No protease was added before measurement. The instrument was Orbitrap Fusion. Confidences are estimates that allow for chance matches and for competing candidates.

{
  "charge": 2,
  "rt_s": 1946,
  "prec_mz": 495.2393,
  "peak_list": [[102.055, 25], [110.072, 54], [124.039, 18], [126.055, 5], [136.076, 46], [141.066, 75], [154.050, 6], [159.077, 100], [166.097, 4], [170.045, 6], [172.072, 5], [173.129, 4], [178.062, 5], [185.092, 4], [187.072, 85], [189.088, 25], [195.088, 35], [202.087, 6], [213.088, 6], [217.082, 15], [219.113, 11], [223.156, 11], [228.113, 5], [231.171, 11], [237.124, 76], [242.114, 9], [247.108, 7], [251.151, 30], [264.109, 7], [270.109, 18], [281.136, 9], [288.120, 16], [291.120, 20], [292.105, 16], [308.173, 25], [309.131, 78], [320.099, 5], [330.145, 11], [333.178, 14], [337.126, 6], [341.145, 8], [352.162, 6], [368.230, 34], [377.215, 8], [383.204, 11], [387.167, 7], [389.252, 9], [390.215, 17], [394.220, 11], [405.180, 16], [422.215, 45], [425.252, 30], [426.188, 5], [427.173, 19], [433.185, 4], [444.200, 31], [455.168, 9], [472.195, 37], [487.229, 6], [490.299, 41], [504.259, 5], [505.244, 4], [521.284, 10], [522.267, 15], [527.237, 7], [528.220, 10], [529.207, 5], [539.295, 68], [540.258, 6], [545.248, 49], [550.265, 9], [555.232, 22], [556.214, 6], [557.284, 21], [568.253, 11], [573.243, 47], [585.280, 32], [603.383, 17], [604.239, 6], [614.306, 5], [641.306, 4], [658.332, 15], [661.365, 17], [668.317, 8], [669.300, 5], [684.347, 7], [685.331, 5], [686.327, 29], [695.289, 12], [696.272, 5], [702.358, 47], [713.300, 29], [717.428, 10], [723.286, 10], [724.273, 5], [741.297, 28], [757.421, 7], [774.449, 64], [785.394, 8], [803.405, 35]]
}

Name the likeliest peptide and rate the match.
GETYNGHLV, probability 99%

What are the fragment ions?
y2 231.171
y3 368.230
y4 425.252
y5 539.295
y6 702.358
y7 803.405
b2 187.072
b3 288.120
y5-NH3 522.267
y6-NH3 685.331
y7-H2O 785.394
b3-H2O 270.109
b6-H2O 604.239
b7-H2O 741.297
a2 159.077
GHL internal 308.173
NGH internal 309.131
NGHL internal 422.215
YNGH internal 472.195
immonium E 102.055
immonium H 110.072
immonium Y 136.076
Apparently also in the isolation window: SEGNITTRI, 2+, precursor 495.77. Ions: b2 217.082, y3 389.252, y4 490.299, y5 603.383, y6 717.428, y7 774.449